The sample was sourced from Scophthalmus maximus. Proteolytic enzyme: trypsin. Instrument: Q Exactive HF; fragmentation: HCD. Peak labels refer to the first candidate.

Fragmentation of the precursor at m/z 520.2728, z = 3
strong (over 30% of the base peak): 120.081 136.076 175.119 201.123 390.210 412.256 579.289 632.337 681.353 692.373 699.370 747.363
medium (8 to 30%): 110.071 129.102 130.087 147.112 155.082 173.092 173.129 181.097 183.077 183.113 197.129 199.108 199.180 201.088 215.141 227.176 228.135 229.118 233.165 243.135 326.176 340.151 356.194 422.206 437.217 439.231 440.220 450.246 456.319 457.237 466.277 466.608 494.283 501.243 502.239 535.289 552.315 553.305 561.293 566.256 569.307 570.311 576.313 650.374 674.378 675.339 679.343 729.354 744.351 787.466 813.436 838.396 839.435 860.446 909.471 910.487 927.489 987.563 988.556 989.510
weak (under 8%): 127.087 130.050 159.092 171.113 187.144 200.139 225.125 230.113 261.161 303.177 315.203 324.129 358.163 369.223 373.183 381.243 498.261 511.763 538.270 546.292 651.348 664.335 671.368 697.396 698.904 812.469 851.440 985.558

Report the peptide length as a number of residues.
13 residues.

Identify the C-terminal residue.
It is arginine (R).

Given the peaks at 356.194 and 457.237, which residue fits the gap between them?
They sit 101.043 apart, and that matches threonine (T) (residue mass 101.048).

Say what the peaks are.
y1+	175.119
a2+	200.139
b2+	228.135
y2+	303.177
internal EID-H2O	340.151
b3+	356.194
internal EID	358.163
y3-NH3+	373.183
y3+	390.210
b4-H2O+	439.231
b4-NH3+	440.220
b4+	457.237
y4-H2O+	501.243
b5-H2O+	552.315
b5-NH3+	553.305
y5+	632.337
a6+	671.368
b6-H2O+	681.353
b6+	699.370
y6-H2O+	729.354
y6+	747.363
y7+	860.446
b8-H2O+	909.471
b8+	927.489

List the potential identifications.
QVQTLEIDLESQR
Estimated confidence: very high, 99%
Probably co-isolated: LEGHELPPTLPEHLVPPAK, 4+, precursor 519.29. Ions: y1+ 147.112, b2+ 243.135, y3+ 315.203, y4+ 412.256, b4+ 437.217, b5+ 566.256, b6+ 679.343, y9+ 987.563